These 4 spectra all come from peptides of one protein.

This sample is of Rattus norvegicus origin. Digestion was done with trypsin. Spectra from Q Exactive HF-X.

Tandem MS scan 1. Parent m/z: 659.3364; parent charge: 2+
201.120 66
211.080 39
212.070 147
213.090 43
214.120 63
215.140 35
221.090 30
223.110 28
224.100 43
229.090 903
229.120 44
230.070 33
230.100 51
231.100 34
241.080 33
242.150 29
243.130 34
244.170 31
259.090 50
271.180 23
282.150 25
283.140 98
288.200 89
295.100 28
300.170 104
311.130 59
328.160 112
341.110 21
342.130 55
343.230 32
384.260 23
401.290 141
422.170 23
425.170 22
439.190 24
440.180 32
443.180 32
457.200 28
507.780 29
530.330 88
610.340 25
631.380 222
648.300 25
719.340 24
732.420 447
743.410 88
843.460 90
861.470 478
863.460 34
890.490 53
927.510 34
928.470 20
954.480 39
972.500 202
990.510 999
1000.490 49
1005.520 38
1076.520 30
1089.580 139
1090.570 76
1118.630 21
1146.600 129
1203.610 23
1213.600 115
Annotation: y2 +LR (288.200) | y3 +L (401.290) | y4 +E (530.330) | y5 +T (631.380) | y6 +T (732.420) | y7 +E (861.470) | y8 +E (990.510) | y9 +V (1089.580) | y10 +G (1146.600) | y11 +G (1203.610) | b3 +NGG (229.090) | b4 +V (328.160) | b5 +E (457.200) | y2-NH3 (271.180) | y3-NH3 (384.260) | y7-H2O (843.460) | y8-H2O (972.500) | b3-H2O (211.080) | b3-NH3 (212.070) | b4-NH3 (311.130) | b5-H2O (439.190) | b5-NH3 (440.180) | internal GGV (214.120) | internal VE (229.120) | internal EE-H2O (241.080) | internal EE (259.090)
Putative IDs: {"NGGVEETTELLR": "confident, 99%"}

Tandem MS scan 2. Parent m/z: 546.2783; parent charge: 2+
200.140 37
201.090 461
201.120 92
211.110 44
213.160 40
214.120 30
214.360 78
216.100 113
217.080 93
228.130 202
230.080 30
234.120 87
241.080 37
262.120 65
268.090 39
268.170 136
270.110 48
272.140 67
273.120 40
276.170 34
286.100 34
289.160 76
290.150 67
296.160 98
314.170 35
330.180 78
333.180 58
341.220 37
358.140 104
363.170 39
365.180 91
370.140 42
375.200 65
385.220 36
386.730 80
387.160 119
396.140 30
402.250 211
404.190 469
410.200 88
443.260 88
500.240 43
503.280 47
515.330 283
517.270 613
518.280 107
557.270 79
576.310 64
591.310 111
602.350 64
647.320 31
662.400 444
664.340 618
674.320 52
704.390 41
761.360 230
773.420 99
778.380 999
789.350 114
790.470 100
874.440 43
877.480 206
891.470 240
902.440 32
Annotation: y2 +DR (290.150) | y3 +N (404.190) | y4 +I (517.270) | y5 +F (664.340) | y6 +N (778.380) | y7 +I (891.470) | b2 +EA (201.090) | b3 +I (314.170) | y2-H2O (272.140) | y2-NH3 (273.120) | y3-NH3 (387.160) | y4-NH3 (500.240) | y5-NH3 (647.320) | y6-NH3 (761.360) | y7-NH3 (874.440) | b3-H2O (296.160) | b4-H2O (410.200) | b5-H2O (557.270) | internal NF (262.120) | internal INF (375.200)
Putative IDs: {"EAINFINDR": "confident, 99%"}

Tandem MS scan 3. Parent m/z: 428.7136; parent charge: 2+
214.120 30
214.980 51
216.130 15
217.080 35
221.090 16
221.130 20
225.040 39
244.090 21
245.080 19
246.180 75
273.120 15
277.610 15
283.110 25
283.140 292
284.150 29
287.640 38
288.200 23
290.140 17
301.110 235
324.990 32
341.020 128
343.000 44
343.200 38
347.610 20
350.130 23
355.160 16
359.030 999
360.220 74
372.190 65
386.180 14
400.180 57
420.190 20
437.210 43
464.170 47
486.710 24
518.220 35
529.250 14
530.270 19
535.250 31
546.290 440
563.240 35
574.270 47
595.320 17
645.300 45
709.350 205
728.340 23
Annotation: y2 +VK (246.180) | y3 +N (360.220) | y5 +GE (546.290) | y6 +Y (709.350) | y3-NH3 (343.200) | a2 (283.140) | internal GENV (400.180)
Putative IDs: {"FYGENVK": "probable, 90%"}

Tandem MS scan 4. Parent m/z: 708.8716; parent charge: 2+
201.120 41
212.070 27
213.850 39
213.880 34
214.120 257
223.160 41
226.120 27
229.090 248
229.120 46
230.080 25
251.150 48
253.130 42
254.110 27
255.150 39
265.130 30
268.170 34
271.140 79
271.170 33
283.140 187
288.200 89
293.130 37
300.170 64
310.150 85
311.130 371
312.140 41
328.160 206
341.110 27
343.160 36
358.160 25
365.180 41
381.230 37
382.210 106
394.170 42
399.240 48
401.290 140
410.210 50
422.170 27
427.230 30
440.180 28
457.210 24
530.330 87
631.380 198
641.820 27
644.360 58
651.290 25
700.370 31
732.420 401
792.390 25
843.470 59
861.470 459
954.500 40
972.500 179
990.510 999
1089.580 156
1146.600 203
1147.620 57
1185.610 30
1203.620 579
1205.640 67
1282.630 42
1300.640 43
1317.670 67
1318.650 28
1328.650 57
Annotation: y2 +LR (288.200) | y3 +L (401.290) | y4 +E (530.330) | y5 +T (631.380) | y6 +T (732.420) | y7 +E (861.470) | y8 +E (990.510) | y9 +V (1089.580) | y10 +G (1146.600) | y11 +G (1203.620) | y12 +N (1317.670) | b2 +VN (214.120) | b3 +G (271.140) | b4 +G (328.160) | b5 +V (427.230) | y7-H2O (843.470) | y8-H2O (972.500) | y11-H2O (1185.610) | y12-NH3 (1300.640) | b3-H2O (253.130) | b3-NH3 (254.110) | b4-H2O (310.150) | b4-NH3 (311.130) | b5-NH3 (410.210) | internal VE (229.120) | internal GGVE (343.160) | internal VEE (358.160)
Putative IDs: {"VNGGVEETTELLR": "confident, 99%"}

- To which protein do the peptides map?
  Aldehyde dehydrogenase family 3 member A2 (Aldh3a2, P30839).

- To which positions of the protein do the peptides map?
  VNGGVEETTELLR (163-175), NGGVEETTELLR (164-175), FYGENVK (268-274), EAINFINDR (347-355).

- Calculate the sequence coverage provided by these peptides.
  6% coverage, from 29 of 484 residues.